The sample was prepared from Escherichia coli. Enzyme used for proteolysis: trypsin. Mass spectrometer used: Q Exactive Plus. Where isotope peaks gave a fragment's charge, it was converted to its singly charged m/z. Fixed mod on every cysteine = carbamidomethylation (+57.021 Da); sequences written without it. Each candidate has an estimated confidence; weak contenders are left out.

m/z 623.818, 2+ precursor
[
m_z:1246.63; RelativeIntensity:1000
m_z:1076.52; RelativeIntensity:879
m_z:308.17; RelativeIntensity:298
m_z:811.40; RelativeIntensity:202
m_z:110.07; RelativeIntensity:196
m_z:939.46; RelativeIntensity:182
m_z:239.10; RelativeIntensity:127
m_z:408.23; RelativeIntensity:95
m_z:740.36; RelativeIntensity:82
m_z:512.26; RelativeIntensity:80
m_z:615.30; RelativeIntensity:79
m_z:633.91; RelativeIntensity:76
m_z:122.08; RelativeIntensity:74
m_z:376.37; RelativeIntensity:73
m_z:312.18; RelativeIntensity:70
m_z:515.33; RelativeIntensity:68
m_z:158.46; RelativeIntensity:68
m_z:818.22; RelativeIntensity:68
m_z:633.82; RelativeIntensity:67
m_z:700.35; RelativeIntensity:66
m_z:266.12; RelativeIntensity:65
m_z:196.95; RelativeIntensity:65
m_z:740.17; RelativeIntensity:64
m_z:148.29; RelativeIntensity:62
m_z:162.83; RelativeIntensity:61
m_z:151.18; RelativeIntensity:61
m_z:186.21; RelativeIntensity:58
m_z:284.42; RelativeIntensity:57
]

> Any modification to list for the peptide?
None.

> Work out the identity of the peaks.
110.07 (imm. H); 266.12 (int(HQ)); 308.17 (b3); 312.18 (y2); 512.26 (y4); 615.30 (precursor-NH3 2+); 811.40 (y7); 939.46 (y8); 1076.52 (y9); 1246.63 (precursor)

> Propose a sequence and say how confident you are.
AVHQALDAEHR [secure]

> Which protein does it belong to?
Glucans biosynthesis glucosyltransferase H (mdoH, P62518), residues 28 to 38.